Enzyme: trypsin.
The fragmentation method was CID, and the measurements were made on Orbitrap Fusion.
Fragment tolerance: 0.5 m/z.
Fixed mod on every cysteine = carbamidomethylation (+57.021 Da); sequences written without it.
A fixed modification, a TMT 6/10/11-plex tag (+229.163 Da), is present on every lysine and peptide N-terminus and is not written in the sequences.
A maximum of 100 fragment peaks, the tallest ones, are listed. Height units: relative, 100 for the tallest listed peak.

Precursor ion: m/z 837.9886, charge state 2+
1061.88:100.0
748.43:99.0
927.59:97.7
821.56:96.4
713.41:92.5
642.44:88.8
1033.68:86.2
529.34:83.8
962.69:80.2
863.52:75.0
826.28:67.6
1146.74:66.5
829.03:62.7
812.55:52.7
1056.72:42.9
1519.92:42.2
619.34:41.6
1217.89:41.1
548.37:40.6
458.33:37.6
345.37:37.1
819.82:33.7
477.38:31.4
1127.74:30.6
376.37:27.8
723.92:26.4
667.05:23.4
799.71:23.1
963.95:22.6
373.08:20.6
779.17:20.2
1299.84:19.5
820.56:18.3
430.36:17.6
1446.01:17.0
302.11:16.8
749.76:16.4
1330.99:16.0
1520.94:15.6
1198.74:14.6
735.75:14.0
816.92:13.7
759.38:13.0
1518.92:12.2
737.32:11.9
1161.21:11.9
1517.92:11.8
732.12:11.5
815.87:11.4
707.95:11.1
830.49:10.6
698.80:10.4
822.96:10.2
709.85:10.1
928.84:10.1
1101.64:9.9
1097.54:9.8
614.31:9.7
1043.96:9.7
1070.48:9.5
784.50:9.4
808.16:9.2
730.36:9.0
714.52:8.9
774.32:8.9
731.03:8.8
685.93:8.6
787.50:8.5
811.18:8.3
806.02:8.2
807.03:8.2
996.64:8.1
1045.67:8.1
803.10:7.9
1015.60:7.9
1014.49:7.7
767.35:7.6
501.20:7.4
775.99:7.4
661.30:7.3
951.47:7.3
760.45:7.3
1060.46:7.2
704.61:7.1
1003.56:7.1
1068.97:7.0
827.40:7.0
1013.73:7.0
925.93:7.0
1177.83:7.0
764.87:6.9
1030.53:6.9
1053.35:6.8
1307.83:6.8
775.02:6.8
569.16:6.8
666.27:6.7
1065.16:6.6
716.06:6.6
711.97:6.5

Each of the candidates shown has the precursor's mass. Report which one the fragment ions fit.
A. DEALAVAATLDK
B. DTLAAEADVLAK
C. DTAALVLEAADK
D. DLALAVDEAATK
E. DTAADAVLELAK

D

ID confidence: very strong, 99%
Labelled peaks: 376.37 (y1), 477.38 (y2), 548.37 (y3), 619.34 (y4), 748.43 (y5), 863.52 (y6), 962.69 (y7), 1033.68 (y8), 1146.74 (y9), 1217.89 (y10), 345.37 (b1), 458.33 (b2), 529.34 (b3), 642.44 (b4), 713.41 (b5), 812.55 (b6), 927.59 (b7), 1056.72 (b8), 1127.74 (b9), 1198.74 (b10), 1299.84 (b11), 1015.60 (y8-H2O), 430.36 (a2), 829.03 (precursor-H2O^2), 714.52 (b5 iso1)